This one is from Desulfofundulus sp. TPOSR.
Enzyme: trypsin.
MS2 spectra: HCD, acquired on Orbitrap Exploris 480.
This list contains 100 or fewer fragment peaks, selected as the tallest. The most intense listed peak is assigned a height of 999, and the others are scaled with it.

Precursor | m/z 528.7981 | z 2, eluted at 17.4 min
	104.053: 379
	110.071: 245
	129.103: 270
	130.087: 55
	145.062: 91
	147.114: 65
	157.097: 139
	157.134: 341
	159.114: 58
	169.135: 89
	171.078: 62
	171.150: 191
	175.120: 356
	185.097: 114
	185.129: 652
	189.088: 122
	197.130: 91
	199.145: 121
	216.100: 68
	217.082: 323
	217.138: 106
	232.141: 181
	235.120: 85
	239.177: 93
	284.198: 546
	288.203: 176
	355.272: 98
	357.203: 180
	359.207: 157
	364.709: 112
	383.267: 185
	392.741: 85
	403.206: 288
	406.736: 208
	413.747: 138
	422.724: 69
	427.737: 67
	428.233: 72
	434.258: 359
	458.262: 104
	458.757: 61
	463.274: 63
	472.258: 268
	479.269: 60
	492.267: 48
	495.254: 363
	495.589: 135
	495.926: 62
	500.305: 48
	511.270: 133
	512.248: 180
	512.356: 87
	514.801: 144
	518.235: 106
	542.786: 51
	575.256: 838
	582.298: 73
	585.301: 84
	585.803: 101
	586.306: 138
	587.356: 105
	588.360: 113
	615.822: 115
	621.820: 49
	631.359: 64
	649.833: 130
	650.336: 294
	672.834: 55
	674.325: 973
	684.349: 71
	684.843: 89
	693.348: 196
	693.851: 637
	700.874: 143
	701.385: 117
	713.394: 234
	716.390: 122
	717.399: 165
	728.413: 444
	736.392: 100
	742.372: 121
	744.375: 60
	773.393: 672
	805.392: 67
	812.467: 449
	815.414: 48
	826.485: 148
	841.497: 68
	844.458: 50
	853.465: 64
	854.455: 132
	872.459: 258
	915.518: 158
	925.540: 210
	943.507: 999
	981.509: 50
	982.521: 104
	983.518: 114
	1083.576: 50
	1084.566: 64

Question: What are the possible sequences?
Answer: ALVVVGDGNGR [almost certain, 99%]

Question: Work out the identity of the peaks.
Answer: y7 = 674.325, y6 = 575.256, y8 = 773.393, b2 = 185.129, b3 = 284.198, y1 = 175.120, a2 = 157.134, y4 = 403.206, y9 = 872.459, b4 = 383.267, y2 = 232.141, y9-H2O = 854.455, y5 = 518.235, a4 = 355.272

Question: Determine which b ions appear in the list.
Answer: b2, b3 and b4.